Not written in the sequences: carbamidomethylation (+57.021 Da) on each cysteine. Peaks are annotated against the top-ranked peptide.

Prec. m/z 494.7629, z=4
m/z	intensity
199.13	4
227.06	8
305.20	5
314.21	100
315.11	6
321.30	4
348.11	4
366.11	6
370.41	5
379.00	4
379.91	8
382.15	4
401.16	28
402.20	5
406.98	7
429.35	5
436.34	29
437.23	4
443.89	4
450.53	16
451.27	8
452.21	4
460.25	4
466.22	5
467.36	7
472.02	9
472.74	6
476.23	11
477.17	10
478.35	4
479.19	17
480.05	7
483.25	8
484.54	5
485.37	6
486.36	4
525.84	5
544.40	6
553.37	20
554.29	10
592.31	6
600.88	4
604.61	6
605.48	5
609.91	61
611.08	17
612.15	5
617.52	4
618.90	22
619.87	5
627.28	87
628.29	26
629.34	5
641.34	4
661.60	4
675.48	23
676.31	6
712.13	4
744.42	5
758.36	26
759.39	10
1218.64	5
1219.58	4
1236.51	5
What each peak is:
  199.13 a2
  227.06 b2
  314.21 y5²⁺
  401.16 y3
  402.20 y3 13C
  436.34 b8²⁺
  483.25 b4
  553.37 y9²⁺
  609.91 y10²⁺
  618.90 b11²⁺
  627.28 y5
  628.29 y5 13C
  675.48 b12²⁺
  758.36 b7
  759.39 b7 13C
  1236.51 b11
Sequence: ILE(+14.02)LAGFLDSYIPEPER (possible, 45%); IIE(+14.02)LAGFLDSYIPEPER (possible, 45%)
Observed mass: 1975.022 Da

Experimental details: Peptides were generated by digestion with trypsin. The experiment used LTQ Orbitrap Velos as its mass spectrometer. The fragment scans are low resolution (about ±0.5 m/z).